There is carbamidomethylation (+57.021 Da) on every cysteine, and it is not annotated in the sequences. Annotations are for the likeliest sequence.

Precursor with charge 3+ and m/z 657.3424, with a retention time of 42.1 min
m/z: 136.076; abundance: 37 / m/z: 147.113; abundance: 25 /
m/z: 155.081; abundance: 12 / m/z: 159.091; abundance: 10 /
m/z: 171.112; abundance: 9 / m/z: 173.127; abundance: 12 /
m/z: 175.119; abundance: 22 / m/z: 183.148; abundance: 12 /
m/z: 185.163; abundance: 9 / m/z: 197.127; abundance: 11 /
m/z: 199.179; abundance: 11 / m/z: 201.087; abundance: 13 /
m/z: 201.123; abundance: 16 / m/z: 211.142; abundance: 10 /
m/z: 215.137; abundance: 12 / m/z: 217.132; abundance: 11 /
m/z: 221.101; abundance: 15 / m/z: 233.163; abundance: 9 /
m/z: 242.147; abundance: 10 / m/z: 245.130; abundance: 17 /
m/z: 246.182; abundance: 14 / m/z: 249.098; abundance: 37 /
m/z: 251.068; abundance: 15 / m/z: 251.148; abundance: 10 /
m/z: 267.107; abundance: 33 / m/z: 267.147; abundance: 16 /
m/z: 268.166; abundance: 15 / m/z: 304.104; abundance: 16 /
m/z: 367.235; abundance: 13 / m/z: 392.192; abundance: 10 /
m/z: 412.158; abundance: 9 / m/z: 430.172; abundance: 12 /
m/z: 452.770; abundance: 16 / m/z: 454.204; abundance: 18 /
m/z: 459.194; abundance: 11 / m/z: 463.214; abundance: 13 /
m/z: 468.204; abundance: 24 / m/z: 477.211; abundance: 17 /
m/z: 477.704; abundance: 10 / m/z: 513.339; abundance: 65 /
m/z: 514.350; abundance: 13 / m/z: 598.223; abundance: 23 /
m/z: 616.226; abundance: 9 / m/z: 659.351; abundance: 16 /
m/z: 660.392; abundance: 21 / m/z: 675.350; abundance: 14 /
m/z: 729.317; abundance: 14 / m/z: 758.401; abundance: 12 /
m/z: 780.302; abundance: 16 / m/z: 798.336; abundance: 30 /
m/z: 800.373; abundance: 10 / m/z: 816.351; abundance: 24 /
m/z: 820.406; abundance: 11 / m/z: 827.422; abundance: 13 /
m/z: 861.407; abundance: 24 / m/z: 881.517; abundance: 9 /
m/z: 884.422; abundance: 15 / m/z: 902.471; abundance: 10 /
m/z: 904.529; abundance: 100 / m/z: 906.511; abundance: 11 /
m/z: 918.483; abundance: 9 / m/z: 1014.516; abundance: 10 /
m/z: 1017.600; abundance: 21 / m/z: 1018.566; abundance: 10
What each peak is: 147.11 = y1 | 246.18 = y2 | 513.34 = y5 | 904.53 = y8 | 452.77 = y8²⁺ | 1017.60 = y9 | 267.11 = b2 | 430.17 = b3 | 616.23 = b5 | 729.32 = b6 | 816.35 = b7 | 477.21 = b8²⁺ | 249.10 = b2-H2O | 412.16 = b3-H2O | 598.22 = b5-H2O | 798.34 = b7-H2O | 468.20 = b8-H2O²⁺ | 155.08 = int PG | 171.11 = int GL | 173.13 = int LS-CO | 183.15 = int LP-CO | 201.12 = int LS | 211.14 = int LP | 217.13 = int PF-CO | 245.13 = int PF | 251.15 = int HL | 268.17 = int PGL | 367.24 = int PGLV | 659.35 = int PFFPGL | 136.08 = imm. Y
Possible identities:
  EHYADLSHLPFFPGLVK, probability 99%
Modifications: none | Mass error: -2.2 ppm | Intensity explained: 60% | Bonds covered: 10 of 16 | Order not shown by the fragments: E1-H2, A4-D5, P10-F12, P13-L15

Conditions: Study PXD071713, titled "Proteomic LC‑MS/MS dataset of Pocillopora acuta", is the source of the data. Sample species: Pocillopora acuta. The sample: material: whole larvae (pool of 10); time: stage 4 settler. Enzyme used for proteolysis: trypsin. The instrument was Q Exactive HF, and the fragmentation method was HCD.